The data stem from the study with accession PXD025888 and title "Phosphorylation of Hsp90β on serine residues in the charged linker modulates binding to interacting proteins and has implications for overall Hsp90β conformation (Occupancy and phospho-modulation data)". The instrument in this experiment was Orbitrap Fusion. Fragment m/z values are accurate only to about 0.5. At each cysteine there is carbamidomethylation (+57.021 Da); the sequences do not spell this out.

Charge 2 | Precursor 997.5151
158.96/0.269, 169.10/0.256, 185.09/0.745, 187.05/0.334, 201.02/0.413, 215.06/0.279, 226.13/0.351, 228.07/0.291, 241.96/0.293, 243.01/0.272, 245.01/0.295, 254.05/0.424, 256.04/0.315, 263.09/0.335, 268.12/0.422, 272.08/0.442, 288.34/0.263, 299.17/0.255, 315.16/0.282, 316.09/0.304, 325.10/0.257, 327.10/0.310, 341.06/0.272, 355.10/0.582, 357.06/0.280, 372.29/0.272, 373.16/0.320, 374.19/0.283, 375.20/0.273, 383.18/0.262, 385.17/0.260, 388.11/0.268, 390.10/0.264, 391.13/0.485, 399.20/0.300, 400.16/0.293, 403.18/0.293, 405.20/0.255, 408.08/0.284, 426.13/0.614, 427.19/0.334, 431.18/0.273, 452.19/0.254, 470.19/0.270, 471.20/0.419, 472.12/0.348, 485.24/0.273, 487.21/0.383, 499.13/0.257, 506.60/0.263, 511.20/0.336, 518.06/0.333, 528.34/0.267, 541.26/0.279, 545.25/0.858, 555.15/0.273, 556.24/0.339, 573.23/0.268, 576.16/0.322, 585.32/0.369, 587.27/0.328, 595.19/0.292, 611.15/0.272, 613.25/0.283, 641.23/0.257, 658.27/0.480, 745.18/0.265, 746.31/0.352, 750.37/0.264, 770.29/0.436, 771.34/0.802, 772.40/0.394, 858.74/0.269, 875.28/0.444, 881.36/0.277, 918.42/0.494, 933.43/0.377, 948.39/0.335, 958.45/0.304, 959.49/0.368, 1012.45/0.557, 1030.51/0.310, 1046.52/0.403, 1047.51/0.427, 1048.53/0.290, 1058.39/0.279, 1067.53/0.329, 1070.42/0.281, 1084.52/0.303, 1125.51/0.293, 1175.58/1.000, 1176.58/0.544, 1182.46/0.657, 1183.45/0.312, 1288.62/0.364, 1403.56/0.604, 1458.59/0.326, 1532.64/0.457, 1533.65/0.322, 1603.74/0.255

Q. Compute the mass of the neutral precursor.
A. The m/z less the proton mass (1.00728), all multiplied by 2, is 1993.016 Da.

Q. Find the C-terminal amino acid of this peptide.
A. Lysine, K.

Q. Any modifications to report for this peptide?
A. Yes, it bears a heavy SILAC label on K17.

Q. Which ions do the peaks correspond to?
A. 268.12 -> y2, 431.18 -> y3, 545.25 -> y4, 658.27 -> y5, 771.34 -> y6, 918.42 -> y7, 1046.52 -> y8, 1175.58 -> y9, 1288.62 -> y10, 1403.56 -> y11, 1532.64 -> y12, 1603.74 -> y13, 391.13 -> b4, 948.39 -> b9, 641.23 -> y5-NH3, 272.08 -> b3-H2O, 373.16 -> b4-H2O, 573.23 -> b6-H2O, 1058.39 -> b10-H2O, 772.40 -> y6 13C, 1176.58 -> y9 13C, 1533.65 -> y12 13C

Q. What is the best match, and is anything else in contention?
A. STTTAEDIEQFLLNYLK[Label:13C(6)15N(2)] (99%)

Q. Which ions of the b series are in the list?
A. b4 and b9.

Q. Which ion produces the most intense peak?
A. Peak at m/z 1175.58, assigned y9: the last 9 residues (EQFLLNYLK), charge 1+.

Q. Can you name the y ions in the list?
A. y2, y3, y4, y5, y6, y7, y8, y9, y10, y11, y12 and y13.

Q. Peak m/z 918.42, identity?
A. The signal at m/z 918.42 is annotated y7: the last 7 residues (FLLNYLK), charge 1+.